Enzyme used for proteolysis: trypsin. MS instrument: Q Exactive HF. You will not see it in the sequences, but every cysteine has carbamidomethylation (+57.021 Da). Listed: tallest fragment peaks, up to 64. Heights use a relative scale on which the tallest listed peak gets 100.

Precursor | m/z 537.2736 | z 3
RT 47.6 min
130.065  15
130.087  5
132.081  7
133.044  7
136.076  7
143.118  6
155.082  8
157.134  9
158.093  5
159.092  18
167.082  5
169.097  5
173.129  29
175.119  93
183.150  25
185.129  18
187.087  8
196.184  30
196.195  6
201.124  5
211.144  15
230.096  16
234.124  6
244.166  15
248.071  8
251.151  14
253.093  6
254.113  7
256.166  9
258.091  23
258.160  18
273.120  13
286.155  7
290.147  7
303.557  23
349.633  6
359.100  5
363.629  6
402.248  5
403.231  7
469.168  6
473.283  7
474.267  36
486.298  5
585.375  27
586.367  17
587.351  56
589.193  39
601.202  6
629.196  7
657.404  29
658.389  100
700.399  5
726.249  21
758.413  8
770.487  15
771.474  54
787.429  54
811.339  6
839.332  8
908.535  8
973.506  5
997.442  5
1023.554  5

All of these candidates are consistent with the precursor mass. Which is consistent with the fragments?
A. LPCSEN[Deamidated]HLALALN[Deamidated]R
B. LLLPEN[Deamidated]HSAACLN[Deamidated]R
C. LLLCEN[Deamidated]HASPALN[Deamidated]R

Candidate A. Series b and y, matched ions: 11 for A, 3 for B and 4 for C.

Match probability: 98%
Peak identities:
* 175.12 = y1
* 290.15 = y2
* 403.23 = y3
* 474.27 = y4
* 587.35 = y5
* 658.39 = y6
* 771.47 = y7
* 908.54 = y8
* 1023.55 = y9
* 211.14 = b2
* 839.33 = b7
* 158.09 = y1-NH3
* 273.12 = y2-NH3
* 183.15 = a2
* 811.34 = a7
* 157.13 = int(LA-CO)
* 185.13 = int(LA)
* 230.10 = int(PC-CO)
* 248.07 = int(CS)
* 251.15 = int(HL)
* 253.09 = int(N[Deamidated]H)
* 256.17 = int(ALA)
* 258.09 = int(PC)
* 469.17 = int(SEN[Deamidated]H)
* 589.19 = int(PCSEN[Deamidated])
* 726.25 = int(PCSEN[Deamidated]H)
* 133.04 = Imm-C(cam)